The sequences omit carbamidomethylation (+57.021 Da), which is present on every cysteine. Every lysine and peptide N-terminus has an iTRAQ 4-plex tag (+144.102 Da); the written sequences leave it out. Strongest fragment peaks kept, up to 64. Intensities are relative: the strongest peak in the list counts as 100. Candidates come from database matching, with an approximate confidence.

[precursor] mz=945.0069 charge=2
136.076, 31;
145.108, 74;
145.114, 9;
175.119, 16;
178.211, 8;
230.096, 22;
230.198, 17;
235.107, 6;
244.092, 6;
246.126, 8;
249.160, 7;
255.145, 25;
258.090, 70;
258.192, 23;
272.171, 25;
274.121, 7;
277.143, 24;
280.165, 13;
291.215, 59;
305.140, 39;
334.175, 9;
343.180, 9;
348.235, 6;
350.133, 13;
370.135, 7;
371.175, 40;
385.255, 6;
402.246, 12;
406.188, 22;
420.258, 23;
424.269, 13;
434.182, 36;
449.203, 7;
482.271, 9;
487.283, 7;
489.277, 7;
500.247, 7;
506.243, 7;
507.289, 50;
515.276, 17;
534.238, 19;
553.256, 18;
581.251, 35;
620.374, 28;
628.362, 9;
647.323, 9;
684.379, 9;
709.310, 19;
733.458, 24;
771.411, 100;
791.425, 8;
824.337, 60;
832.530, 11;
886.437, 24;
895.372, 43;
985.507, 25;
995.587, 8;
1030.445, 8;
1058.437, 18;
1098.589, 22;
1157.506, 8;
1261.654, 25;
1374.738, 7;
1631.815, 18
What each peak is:
175.12 → y1
272.17 → y2
385.26 → y3
684.38 → y7
771.41 → y8
886.44 → y9
985.51 → y10
1098.59 → y11
1261.65 → y12
1374.74 → y13
1631.82 → y15
258.19 → b1
515.28 → b3
628.36 → b4
791.43 → b5
255.15 → y2-NH3
482.27 → y4-NH3
230.20 → a1
487.28 → a3
371.18 → internal-PCI
534.24 → internal-PCIY
647.32 → internal-PCIYL
136.08 → imm. Y
145.11 → whole tag
Putative peptide: LPCIYLVDSGGANLPR
Confidence: high, 99%
Alternatives: none found
Theoretical neutral mass: 1887.9999 Da | Error: -0.3 ppm | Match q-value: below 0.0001 | Source protein: Methylcrotonoyl-CoA carboxylase beta chain, mitochondrial (Mccc2, Q3ULD5) | Species: Mus musculus | Residues the ladder does not order: P2-C3, G10-N13

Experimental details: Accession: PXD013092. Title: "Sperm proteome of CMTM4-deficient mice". The sample was prepared from Mus musculus. Recorded for this sample: material: sperm; itraq mix: Cmtm4 knockout and wild type. The protein sample was treated with trypsin for digestion. The peptides were measured on Q Exactive.